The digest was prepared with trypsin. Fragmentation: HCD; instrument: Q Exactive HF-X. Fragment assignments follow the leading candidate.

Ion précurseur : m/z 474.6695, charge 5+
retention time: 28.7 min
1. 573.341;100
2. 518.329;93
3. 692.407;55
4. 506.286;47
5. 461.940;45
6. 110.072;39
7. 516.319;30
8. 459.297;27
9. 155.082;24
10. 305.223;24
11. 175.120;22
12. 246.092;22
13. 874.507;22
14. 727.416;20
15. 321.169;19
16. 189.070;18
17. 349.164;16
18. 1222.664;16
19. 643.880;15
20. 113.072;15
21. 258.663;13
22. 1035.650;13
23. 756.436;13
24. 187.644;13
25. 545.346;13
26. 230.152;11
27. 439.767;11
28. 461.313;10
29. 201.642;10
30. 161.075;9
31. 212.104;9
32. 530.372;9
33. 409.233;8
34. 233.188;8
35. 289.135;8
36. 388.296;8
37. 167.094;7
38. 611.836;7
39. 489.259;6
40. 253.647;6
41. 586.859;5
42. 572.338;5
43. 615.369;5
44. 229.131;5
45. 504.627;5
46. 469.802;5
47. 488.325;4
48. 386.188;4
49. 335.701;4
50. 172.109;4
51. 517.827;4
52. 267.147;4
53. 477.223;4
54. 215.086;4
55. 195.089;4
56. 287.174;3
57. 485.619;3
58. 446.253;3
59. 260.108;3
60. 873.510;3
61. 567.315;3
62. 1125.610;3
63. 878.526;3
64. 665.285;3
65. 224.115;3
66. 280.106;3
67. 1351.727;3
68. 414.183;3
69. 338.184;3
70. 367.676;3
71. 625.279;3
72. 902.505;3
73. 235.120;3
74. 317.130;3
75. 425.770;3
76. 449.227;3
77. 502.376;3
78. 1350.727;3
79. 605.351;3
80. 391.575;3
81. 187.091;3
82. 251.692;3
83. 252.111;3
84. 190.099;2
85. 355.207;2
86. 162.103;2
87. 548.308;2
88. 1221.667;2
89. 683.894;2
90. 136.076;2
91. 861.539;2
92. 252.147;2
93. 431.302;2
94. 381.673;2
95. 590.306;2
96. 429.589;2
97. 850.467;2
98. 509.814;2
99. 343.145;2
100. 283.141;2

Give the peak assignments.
{"175.120": "y1 +R", "409.233": "y3 +PH", "506.286": "y4 +P", "253.647": "y4(2+)", "469.802": "y5(2+) +K(tmtpro)", "1035.650": "y6 +P", "518.329": "y6(2+)", "586.859": "y7(2+) +H", "391.575": "y7(3+)", "615.369": "y8(2+) +G", "643.880": "y9(2+) +G", "429.589": "y9(3+)", "692.407": "y10(2+) +P", "461.940": "y10(3+)", "485.619": "y11(3+) +A", "756.436": "y12(2+) +G", "504.627": "y12(3+)", "548.308": "y13(3+) +M", "850.467": "y14(2+) +G", "567.315": "y14(3+)", "459.297": "b2 +(tmtpro)-PG", "516.319": "b3 +G", "573.341": "b4 +G", "727.416": "b6 +PG", "489.259": "y4-NH3", "509.814": "y6-NH3(2+)", "683.894": "y10-NH3(2+)", "431.302": "a2", "488.325": "a3", "545.346": "a4", "155.082": "int. GP", "161.075": "int. GM-CO", "167.094": "int. GH-CO", "189.070": "int. GM", "195.089": "int. GH", "212.104": "int. GGP", "235.120": "int. HP", "246.092": "int. GMG", "252.111": "int. GGH", "260.108": "int. MGA", "283.141": "int. GAPG", "317.130": "int. GMGA", "343.145": "int. GPGM", "349.164": "int. PGGH", "414.183": "int. PGMGA", "861.539": "int. PK(tmtpro)PPH", "878.526": "int. PGGHPK(tmtpro)", "110.072": "imm. H"}

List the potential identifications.
(tmtpro)-PGGGPGMGAPGGHPK(tmtpro)PPHR (99%)

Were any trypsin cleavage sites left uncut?
No.

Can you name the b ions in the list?
b2, b3, b4 and b6.